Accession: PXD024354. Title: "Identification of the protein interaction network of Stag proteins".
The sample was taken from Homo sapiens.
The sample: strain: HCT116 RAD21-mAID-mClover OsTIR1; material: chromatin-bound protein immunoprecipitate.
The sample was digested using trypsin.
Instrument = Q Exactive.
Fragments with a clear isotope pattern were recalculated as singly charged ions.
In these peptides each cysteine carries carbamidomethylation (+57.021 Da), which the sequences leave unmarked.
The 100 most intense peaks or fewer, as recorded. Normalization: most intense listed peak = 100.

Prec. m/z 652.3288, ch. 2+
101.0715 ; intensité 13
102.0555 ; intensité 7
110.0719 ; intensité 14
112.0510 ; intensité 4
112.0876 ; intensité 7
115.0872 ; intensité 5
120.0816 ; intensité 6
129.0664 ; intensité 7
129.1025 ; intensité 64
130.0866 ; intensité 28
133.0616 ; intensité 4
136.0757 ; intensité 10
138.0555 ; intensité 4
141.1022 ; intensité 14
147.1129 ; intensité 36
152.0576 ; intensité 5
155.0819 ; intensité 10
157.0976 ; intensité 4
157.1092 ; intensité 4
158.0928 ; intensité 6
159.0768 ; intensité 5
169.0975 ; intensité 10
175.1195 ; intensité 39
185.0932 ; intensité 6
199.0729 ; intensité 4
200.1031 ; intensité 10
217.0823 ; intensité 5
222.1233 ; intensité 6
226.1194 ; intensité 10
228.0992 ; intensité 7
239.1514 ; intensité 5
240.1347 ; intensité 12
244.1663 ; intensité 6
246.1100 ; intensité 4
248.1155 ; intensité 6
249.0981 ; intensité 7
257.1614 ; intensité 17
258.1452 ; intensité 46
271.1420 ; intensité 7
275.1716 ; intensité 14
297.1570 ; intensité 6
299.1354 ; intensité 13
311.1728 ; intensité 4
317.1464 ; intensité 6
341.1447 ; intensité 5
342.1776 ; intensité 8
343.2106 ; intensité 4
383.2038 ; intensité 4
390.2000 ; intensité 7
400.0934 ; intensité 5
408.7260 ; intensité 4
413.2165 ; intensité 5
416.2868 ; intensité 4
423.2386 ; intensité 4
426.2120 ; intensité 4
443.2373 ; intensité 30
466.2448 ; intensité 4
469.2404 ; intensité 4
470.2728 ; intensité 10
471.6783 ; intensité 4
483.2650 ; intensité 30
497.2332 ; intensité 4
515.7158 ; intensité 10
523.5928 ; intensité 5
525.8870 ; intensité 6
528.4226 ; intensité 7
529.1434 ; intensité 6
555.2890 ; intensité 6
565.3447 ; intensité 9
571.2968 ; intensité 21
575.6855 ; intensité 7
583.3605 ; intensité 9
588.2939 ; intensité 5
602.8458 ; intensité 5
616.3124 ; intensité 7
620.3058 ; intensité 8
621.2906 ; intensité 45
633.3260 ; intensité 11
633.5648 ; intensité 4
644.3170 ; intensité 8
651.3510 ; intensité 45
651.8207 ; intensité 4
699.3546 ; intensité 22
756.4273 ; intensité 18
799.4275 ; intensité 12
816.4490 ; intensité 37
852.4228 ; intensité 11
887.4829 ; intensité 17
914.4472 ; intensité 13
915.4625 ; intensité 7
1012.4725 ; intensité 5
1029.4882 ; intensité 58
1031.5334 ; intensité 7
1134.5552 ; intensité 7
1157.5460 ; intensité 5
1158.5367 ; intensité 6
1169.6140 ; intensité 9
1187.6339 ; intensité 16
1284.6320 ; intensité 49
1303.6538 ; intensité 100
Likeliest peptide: RIAELSEDDQK 99%
Modified residues: none
Matched intensity: 36%
Cleavages seen: 6 of 10
From protein: GTP-binding protein 4 (GTPBP4, Q9BZE4)
Position in protein: 295-305
Taxon: Homo sapiens
Observed mass: 1302.643 Da
Annotated peaks: [(1303.6538, "prec"), (129.1025, "y(1)-H2O"), (1029.4882, "b(9)"), (258.1452, "y(2)-NH3"), (147.1129, "y(1)"), (130.0866, "y(1)-NH3"), (257.1614, "y(2)-H2O"), (275.1716, "y(2)"), (914.4472, "b(8)"), (101.0715, "immonium Q"), (799.4275, "b(7)"), (470.2728, "b(4)"), (565.3447, "b(5)-H2O"), (583.3605, "b(5)"), (102.0555, "immonium E"), (390.2000, "y(3)"), (112.0876, "immonium R-NH3"), (1157.5460, "b(10)"), (1012.4725, "b(9)-NH3")]